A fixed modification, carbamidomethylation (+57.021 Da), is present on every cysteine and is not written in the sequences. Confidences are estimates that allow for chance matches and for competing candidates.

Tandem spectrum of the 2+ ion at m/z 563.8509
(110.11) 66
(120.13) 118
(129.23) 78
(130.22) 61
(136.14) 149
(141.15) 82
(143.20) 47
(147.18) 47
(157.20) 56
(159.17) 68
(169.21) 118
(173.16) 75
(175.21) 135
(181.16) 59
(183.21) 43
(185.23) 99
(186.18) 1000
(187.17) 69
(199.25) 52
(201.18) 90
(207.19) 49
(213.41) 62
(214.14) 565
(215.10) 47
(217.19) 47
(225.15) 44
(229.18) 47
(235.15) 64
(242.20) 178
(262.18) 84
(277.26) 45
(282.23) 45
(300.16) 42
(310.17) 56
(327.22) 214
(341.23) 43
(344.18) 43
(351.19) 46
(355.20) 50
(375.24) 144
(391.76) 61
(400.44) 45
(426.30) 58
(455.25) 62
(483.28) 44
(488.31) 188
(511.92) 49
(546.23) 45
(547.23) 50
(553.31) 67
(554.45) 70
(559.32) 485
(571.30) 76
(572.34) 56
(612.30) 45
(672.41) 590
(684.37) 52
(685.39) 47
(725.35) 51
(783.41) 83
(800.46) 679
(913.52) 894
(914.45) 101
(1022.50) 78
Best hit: NVLQLAILSR, confident, 99%
Intensity explained: 63%
Bond coverage: 8 of 9
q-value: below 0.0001
Observed mass: 1125.687 Da
Residues the ladder does not order: N1-V2
Peak assignments:
  157.20 y1-H2O
  175.21 y1
  186.18 a2
  214.14 b2
  262.18 y2
  310.17 b3-NH3
  327.22 b3
  375.24 y3
  455.25 b4
  488.31 y4
  559.32 y5
  672.41 y6
  783.41 y7-NH3
  800.46 y7
  913.52 y8
  914.45 y8 isotope

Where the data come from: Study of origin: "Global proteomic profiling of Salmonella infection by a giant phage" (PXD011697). Species: Salmonella phage SPN3US. Conditions of this sample: material: cells; medium: M9CA medium with glucose. The digestion used trypsin. MS instrument: Orbitrap Fusion Lumos. Fragment m/z values are accurate only to about 0.5.